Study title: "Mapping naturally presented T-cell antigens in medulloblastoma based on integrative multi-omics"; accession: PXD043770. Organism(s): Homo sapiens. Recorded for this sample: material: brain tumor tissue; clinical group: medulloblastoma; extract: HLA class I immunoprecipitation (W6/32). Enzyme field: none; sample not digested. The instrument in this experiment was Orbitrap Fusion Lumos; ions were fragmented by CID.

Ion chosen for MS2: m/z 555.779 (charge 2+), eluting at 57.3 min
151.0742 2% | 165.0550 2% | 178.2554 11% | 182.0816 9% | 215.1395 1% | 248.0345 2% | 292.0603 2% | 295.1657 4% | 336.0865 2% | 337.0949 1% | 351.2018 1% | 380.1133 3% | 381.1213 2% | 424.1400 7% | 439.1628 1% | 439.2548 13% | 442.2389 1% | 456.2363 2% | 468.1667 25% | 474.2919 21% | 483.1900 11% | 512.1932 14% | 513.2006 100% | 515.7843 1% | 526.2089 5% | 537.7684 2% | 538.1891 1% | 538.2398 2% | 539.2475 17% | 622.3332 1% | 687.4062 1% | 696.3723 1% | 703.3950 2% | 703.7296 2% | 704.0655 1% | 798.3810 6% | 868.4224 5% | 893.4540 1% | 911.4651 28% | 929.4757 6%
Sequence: EIGDKSWLY
Probability: 95%
Chemical formula: C52H75N11O16
Explained intensity: 20%
Backbone bonds with an ion: 4 of 8
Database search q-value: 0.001
Source protein: Platelet-activating factor acetylhydrolase (PLA2G7, Q13093)
Position in protein: 197-205
Protein's organism: Homo sapiens
Precursor neutral mass: 1109.543 Da
Peak assignments: y1 = 182.08, a2 = 215.14, y2 = 295.17, b8-18(2+) = 456.24, y5 = 696.37, b7-18 = 798.38, y7 = 868.42, b8-18 = 911.47, b8 = 929.48